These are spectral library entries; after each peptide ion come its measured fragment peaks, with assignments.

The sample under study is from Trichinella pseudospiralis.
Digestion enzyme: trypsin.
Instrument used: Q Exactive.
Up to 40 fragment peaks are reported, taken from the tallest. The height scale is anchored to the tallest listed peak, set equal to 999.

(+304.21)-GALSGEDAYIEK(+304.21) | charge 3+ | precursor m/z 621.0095
100.076	141	?
102.055	124	imm. E
110.071	271	?
136.075	999	imm. Y
141.093	273	?
143.100	194	?
145.099	147	?
147.109	274	?
159.103	179	?
166.101	388	?
201.114	492	?
201.182	539	?
203.120	120	?
203.183	478	?
205.121	241	?
205.189	126	?
207.124	190	?
219.192	312	?
221.193	380	?
235.119	411	?
305.207	243	intact tag
418.289	267	?
425.797	186	?
433.265	306	b2
451.312	482	y1
468.255	176	?
525.849	124	?
539.849	508	?
546.347	315	b3
580.355	379	y2
596.392	225	?
633.381	144	b4
690.400	134	b5
693.436	250	y3
819.446	133	b6
830.015	122	?
830.516	140	?
934.470	367	b7
1005.505	326	b8
1078.692	197	?
Confidence: 99%

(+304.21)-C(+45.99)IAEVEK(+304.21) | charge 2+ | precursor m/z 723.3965
103.088	68	?
110.072	229	?
136.076	195	?
139.087	111	?
141.093	477	?
143.100	316	?
145.100	530	?
147.110	503	?
153.107	69	?
159.104	264	?
163.098	168	?
163.111	360	?
166.101	66	?
171.076	60	?
175.119	146	?
201.179	898	?
203.183	999	?
205.190	179	?
219.190	545	?
221.194	539	?
305.207	392	intact tag
362.231	203	?
374.229	645	?
418.291	281	?
426.208	100	a1
451.314	569	y1
454.204	515	b1
539.295	203	a2
562.346	64	y2-H2O
567.287	324	b2
580.354	179	y2
638.322	326	b3
767.368	495	b4
808.462	63	y4
866.436	138	b5
879.501	165	y5
995.473	147	b6
1141.584	495	?
1285.682	101	?
1303.687	59	?
Confidence: 99%

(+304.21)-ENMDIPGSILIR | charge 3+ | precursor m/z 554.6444
104.053	201	imm. M
110.071	130	?
127.087	63	internal-PG-CO
136.076	78	?
141.093	81	?
145.100	95	?
147.108	113	?
153.108	73	?
155.081	183	internal-PG
162.094	124	?
163.098	236	?
166.101	217	?
175.118	339	y1
201.123	77	internal-SI
201.182	166	?
203.183	92	?
219.193	121	?
221.193	90	?
224.102	77	internal-PGS-H2O
242.113	208	internal-PGS
247.075	73	internal-MD
271.175	85	y2-NH3
305.207	83	?
327.201	142	?
337.187	88	?
355.197	136	internal-IPGS
378.241	185	y7 2+
401.286	117	y3
434.250	399	b1
440.283	107	?
451.313	88	?
468.281	80	internal-PGSIL
548.292	451	b2
574.309	85	?
601.401	127	y5
658.422	518	y6
679.338	121	b3
755.474	999	y7
777.334	74	b4-NH3
794.359	927	b4
Confidence: 99%